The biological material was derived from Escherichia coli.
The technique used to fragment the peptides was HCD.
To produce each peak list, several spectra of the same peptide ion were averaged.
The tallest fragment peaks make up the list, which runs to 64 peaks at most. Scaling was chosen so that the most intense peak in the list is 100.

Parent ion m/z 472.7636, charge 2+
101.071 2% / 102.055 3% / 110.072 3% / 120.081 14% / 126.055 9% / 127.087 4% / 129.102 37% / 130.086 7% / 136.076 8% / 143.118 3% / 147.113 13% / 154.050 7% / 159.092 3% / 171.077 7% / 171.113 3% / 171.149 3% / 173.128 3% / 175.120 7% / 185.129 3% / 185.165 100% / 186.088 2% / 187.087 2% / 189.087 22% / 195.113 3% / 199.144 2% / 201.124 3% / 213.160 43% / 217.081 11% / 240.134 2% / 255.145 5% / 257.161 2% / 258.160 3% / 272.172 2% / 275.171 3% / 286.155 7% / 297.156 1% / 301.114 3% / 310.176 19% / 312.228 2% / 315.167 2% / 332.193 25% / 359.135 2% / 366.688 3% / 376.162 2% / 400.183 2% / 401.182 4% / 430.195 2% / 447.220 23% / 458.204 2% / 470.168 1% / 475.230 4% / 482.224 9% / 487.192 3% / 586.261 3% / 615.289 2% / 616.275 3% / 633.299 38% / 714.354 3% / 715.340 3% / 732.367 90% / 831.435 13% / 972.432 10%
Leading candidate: LVVWDGQK
Estimated probability: 99%
Calculated monoisotopic mass: 943.5127 Da
Share of listed intensity explained: 72%
Cleavages seen: 7 of 7
Assignments:
m/z 101.071: imm(Q)
m/z 129.102: y1-H2O
m/z 130.086: y1-NH3
m/z 147.113: y1
m/z 159.092: imm(W)
m/z 171.149: VV-CO internal
m/z 185.165: a2
m/z 186.088: GQ internal
m/z 199.144: VV internal
m/z 213.160: b2
m/z 257.161: y2-H2O
m/z 258.160: VW-CO internal
m/z 275.171: y2
m/z 286.155: VW internal
m/z 301.114: DGQ internal
m/z 312.228: b3
m/z 315.167: y3-NH3
m/z 332.193: y3
m/z 359.135: WDG internal
m/z 366.688: y6++
m/z 401.182: VWD internal
m/z 430.195: y4-NH3
m/z 447.220: y4
m/z 458.204: VWDG internal
m/z 487.192: WDGQ internal
m/z 615.289: y5-H2O
m/z 616.275: y5-NH3
m/z 633.299: y5
m/z 714.354: y6-H2O
m/z 715.340: y6-NH3
m/z 732.367: y6
m/z 831.435: y7